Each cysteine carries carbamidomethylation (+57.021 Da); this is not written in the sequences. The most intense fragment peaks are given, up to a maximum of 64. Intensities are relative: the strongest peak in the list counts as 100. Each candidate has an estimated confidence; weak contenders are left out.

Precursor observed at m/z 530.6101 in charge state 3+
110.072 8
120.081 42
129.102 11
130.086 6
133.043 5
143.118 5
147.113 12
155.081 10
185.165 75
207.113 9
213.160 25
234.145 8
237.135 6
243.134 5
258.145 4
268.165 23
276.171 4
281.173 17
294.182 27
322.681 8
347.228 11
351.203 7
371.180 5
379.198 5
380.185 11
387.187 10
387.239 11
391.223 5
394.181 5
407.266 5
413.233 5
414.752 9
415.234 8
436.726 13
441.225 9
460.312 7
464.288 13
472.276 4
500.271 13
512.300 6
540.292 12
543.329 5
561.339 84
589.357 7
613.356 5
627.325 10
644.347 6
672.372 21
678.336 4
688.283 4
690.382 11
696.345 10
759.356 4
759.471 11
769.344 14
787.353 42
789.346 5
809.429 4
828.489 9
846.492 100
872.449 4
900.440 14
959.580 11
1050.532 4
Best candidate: FGVHVSCIEPGLFK
Posterior probability: 0.99
Could also be: none in contention
Share of listed intensity explained: 51%; Bonds covered: 10 of 13; Source protein: Dehydrogenase/reductase SDR family member 9 (DHRS9, Q9BPW9); Position in protein: 197-210; Observed mass: 1588.808 Da; Stretches of unproven order: F1-H4
Annotation: y5 = 561.339; b7 = 787.353; imm F = 120.081; y2 = 294.182; internal-PGL = 268.165; y6-H2O = 672.372; y5++ = 281.173; b7-H2O = 769.344; b8 = 900.440; y4 = 464.288; y1 = 147.113; b5 = 540.292; y1-H2O = 129.102; y6 = 690.382; b6 = 627.325; internal-PG = 155.081; b4 = 441.225; imm H = 110.072; internal-PGLF = 415.234; internal-VH = 237.135; a5 = 512.300; y1-NH3 = 130.086; b7++ = 394.181; imm C(cam) = 133.043; y3 = 407.266; internal-IE = 243.134; a4 = 413.233; y9 = 1050.532; a7 = 759.356; a3 = 276.171; a8 = 872.449

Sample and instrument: The sample originates from Homo sapiens. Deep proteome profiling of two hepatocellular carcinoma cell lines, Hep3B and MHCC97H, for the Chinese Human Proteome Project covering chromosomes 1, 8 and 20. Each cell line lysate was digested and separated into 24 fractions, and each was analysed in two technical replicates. Conditions of this sample: run type: fraction series; strain: MHCC97H; material: cells; health: hepatocellular carcinoma; method: Q Exactive, data-dependent LC-MS/MS; fraction: fraction 14. Fragmentation method: HCD.